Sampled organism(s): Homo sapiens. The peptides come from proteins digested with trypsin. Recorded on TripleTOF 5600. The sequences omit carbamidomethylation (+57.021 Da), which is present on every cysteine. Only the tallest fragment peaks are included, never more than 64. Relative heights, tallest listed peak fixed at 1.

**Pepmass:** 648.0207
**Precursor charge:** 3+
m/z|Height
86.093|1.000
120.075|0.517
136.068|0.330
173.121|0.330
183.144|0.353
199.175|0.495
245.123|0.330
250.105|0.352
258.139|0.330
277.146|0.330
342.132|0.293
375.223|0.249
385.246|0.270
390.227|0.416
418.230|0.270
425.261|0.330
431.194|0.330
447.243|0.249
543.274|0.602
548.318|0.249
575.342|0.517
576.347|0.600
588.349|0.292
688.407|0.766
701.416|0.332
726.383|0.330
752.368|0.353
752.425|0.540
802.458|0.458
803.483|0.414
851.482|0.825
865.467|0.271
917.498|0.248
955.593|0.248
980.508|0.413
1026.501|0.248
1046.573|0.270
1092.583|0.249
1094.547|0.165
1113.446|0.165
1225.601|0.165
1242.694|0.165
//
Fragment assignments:
mz,ion
375.223,y3 +VEK
575.342,y5 +SL
851.482,y7 +YI
726.383,y12^2
588.349,b5
701.416,b6 +I
86.093,Imm-L/I
Ranked matches:
* LIYTPIFNEYISLVEK	fairly confident, 90%
Theoretical neutral mass: 1941.0499 Da
Precursor mass error: -5.0 ppm
Share of listed intensity explained: 23%
Backbone bonds with an ion: 6 of 15
Species: Homo sapiens
Measured neutral mass: 1941.040 Da
Order not fixed by the main ion series: L1-T4, F7-E9, Y10-I11, S12-L13, V14-K16